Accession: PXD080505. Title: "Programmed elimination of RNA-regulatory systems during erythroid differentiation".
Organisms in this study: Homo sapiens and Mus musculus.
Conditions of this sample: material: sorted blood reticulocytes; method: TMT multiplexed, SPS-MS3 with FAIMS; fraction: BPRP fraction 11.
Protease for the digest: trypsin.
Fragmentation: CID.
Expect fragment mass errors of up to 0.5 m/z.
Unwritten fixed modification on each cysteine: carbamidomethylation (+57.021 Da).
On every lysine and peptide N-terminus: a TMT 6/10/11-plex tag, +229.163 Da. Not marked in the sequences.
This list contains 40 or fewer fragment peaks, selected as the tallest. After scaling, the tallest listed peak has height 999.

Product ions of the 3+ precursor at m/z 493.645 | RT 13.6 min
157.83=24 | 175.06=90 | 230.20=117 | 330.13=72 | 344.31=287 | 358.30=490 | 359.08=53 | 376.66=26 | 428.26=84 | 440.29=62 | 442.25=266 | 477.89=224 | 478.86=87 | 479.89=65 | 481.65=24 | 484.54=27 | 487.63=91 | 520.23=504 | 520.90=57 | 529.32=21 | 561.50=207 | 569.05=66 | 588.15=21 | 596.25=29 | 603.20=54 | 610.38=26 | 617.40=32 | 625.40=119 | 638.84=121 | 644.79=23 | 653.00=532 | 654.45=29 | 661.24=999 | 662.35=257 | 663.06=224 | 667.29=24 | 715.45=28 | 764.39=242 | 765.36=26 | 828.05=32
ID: QKPAVGPPAR
Reliability: confident, 99%
Modifications: only the fixed ones
Share of listed intensity explained: 48%
Cleavages seen: 8 of 9
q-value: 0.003
Fragment ions: 175.06 (y1), 440.29 (y4), 596.25 (y6), 667.29 (y7), 764.39 (y8), 561.50 (y9^2), 715.45 (b2), 442.25 (b4^2), 520.23 (b6^2), 569.05 (b7^2), 617.40 (b8^2), 653.00 (b9^2), 330.13 (a1), 358.30 (b1 or b2^2), 487.63 (p-H2O^3), 765.36 (y8 isotope)